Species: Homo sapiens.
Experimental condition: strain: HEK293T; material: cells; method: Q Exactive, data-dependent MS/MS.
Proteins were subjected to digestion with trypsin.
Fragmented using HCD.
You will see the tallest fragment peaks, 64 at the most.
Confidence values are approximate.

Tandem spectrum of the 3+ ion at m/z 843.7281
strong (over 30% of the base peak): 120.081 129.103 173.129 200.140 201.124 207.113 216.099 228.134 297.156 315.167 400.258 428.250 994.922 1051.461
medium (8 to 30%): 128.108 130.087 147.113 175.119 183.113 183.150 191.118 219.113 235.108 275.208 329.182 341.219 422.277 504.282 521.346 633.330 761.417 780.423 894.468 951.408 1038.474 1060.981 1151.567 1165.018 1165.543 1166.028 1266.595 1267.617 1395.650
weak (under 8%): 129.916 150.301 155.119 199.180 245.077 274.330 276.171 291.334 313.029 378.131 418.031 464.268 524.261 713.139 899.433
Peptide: VTNIISFDDEEDEQNSGDVFKK
Match probability: 0.99
Mods: none
Share of listed intensity explained: 82%
From protein: Sorting nexin-29 (SNX29, Q8TEQ0)
Residues: 263-284
Protein's organism: Homo sapiens
Fragment matches: 120.08 = imm F, 315.17 = b3, 297.16 = b3-18, 200.14 = internal NI-28, 994.92 = y17^2+, 201.12 = b2, 1051.46 = y18^2+, 428.25 = b4, 173.13 = a2, 129.10 = y1-18, 400.26 = a4, 216.10 = internal TN, 228.13 = internal NI, 207.11 = internal SF-28, 329.18 = internal TNI, 521.35 = y4, 1266.60 = y11, 422.28 = y3, 183.11 = b2-18, 1151.57 = y10, 894.47 = y8, 780.42 = y7, 147.11 = y1, 1395.65 = y12, 341.22 = internal NII, 1165.02 = y20^2+, 951.41 = y16^2+, 235.11 = internal SF, 130.09 = y1-17, 275.21 = y2, 245.08 = internal DE, 276.17 = internal FK, 378.13 = internal FDD